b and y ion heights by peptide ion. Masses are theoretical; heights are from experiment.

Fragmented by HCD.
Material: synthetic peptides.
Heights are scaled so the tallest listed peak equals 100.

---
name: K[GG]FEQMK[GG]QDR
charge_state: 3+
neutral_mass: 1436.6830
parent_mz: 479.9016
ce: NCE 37
mass_to_charge: [175.12, 290.15, 390.21, 418.20, 519.26, 660.34, 791.38, 919.44, 1048.48, 1195.55]
ab: [43, 31, 13, 100, 14, 50, 29, 10, 14, 8]
label: ["y1", "y2", "b2", "y3", "b3", "y4", "y5", "y6", "y7", "y8"]

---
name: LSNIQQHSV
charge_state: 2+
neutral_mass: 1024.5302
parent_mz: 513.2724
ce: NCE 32
mass_to_charge: [118.09, 201.12, 205.12, 315.17, 342.18, 356.19, 411.22, 413.21, 428.25, 454.73, 456.73, 470.24, 556.31, 598.29, 684.37, 711.38, 825.42, 912.45]
ab: [2, 49, 11, 51, 100, 11, 2, 3, 9, 2, 3, 31, 1, 50, 2, 38, 53, 64]
label: ["y1", "b2", "y2", "b3", "y3", "y6^2+", "b7^2+", "y7^2+", "b4", "b8^2+", "y8^2+", "y4", "b5", "y5", "b6", "y6", "y7", "y8"]

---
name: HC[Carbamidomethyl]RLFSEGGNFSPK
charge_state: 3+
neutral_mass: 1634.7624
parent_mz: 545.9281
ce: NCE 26
mass_to_charge: [244.17, 357.68, 465.72, 579.76, 653.29, 696.81, 706.35, 749.86, 922.43]
ab: [100, 14, 29, 43, 43, 71, 29, 100, 14]
label: ["y2", "b5^2+", "b7^2+", "b10^2+", "b11^2+", "b12^2+", "y7", "y13^2+", "y9"]

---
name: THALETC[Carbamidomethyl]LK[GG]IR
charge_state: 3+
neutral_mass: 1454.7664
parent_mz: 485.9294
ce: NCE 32
mass_to_charge: [175.12, 239.11, 288.20, 310.15, 327.17, 402.23, 423.24, 530.34, 552.28, 643.42, 653.33, 803.46, 813.36, 904.50, 1033.55]
ab: [43, 40, 58, 34, 6, 5, 25, 100, 35, 75, 15, 29, 10, 9, 6]
label: ["y1", "b2", "y2", "b3", "b6^2+", "y5^2+", "b4", "y3", "b5", "y4", "b6", "y5", "b7", "y6", "y7"]

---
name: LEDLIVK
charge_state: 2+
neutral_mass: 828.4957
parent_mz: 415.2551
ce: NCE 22
mass_to_charge: [147.11, 243.13, 246.18, 358.16, 359.27, 471.24, 472.35, 584.33, 587.38, 683.40, 716.42]
ab: [8, 36, 10, 6, 4, 5, 7, 3, 100, 1, 83]
label: ["y1", "b2", "y2", "b3", "y3", "b4", "y4", "b5", "y5", "b6", "y6"]

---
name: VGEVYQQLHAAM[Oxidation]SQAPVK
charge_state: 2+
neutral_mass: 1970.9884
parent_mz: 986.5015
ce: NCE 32
mass_to_charge: [147.11, 157.10, 246.18, 286.14, 343.23, 385.21, 414.27, 542.33, 548.27, 629.36, 676.33, 776.40, 794.40, 804.39, 847.43, 918.47, 1054.53, 1055.53, 1125.57, 1168.61, 1196.61, 1343.64, 1629.77]
ab: [28, 11, 7, 83, 100, 16, 32, 9, 12, 20, 15, 9, 13, 12, 17, 30, 19, 45, 12, 18, 16, 8, 11]
label: ["y1", "b2", "y2", "b3", "y3", "b4", "y4", "y5", "b5", "y6", "b6", "y7", "y14^2+", "b7", "y8", "y9", "b9", "y10", "b10", "y11", "b11", "b12", "b15"]

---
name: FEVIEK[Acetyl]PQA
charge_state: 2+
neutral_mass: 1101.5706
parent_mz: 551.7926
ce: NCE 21
mass_to_charge: [277.12, 315.17, 376.19, 394.71, 485.27, 489.27, 507.27, 614.31, 618.31, 727.40, 788.42, 826.47, 885.47]
ab: [40, 100, 35, 5, 31, 16, 9, 13, 17, 16, 52, 19, 3]
label: ["b2", "y3", "b3", "b6^2+", "y4", "b4", "b8^2+", "y5", "b5", "y6", "b6", "y7", "b7"]

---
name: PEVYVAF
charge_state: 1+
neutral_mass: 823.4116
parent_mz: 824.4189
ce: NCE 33
mass_to_charge: [166.09, 227.10, 237.12, 326.17, 336.19, 489.23, 588.30, 659.34]
ab: [2, 75, 4, 100, 2, 48, 11, 4]
label: ["y1", "b2", "y2", "b3", "y3", "b4", "b5", "b6"]